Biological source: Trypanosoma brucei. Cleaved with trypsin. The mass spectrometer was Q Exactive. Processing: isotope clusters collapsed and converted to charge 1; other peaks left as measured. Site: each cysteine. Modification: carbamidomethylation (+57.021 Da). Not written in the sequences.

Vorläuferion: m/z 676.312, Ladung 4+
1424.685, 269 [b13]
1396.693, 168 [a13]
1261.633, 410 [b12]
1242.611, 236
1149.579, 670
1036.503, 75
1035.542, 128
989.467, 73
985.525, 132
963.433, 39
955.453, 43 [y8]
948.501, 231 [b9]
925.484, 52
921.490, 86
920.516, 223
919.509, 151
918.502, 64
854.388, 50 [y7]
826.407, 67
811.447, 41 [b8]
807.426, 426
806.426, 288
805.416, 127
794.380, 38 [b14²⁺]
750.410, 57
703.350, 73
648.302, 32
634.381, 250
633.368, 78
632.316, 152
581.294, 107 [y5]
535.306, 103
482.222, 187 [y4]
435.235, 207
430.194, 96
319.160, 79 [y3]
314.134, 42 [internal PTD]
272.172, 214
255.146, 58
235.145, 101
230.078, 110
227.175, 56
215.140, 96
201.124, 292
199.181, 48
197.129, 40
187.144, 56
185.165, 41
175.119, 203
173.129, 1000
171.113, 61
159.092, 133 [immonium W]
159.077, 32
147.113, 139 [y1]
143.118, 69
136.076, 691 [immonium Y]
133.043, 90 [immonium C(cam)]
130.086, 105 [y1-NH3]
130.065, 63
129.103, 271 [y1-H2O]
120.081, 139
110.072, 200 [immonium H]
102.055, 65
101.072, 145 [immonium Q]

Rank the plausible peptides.
RPQLTTGGHPTDYYCTSWVYGDK 0.99

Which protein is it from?
Uncharacterized protein (Tb11.02.4380, Q385B6), residues 207 to 229.

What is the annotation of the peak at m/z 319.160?
m/z 319.160, ion y3, the last 3 residues (GDK), charge 1+.

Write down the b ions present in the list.
b8, b9, b12, b13 and b14.